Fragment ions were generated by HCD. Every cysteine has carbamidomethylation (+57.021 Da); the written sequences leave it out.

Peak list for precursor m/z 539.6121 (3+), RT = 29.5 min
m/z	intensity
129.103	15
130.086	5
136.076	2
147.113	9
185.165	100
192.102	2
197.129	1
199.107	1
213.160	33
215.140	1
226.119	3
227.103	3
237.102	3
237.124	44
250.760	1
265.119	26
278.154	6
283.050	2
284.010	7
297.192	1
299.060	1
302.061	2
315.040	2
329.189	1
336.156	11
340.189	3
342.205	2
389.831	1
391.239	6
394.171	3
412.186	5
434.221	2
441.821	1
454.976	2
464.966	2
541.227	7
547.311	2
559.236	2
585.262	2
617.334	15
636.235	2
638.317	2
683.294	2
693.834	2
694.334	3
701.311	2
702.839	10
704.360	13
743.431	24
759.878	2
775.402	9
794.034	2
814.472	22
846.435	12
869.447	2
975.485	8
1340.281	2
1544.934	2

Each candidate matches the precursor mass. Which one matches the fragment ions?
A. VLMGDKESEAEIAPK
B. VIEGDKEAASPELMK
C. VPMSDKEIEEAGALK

VIEGDKEAASPELMK, listed as B.

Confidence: 99%
Peak identities: 129.103 is y1-H2O; 130.086 is y1-NH3; 147.113 is y1; 185.165 is a2; 199.107 is int PE-CO; 213.160 is b2; 227.103 is int PE; 278.154 is y2; 340.189 is int PEL; 342.205 is b3; 391.239 is y3; 617.334 is y5; 638.317 is y12^2; 693.834 is y13-H2O^2; 694.334 is y13-H2O^2 iso1; 702.839 is y13^2; 704.360 is y6; 775.402 is y7; 846.435 is y8; 975.485 is y9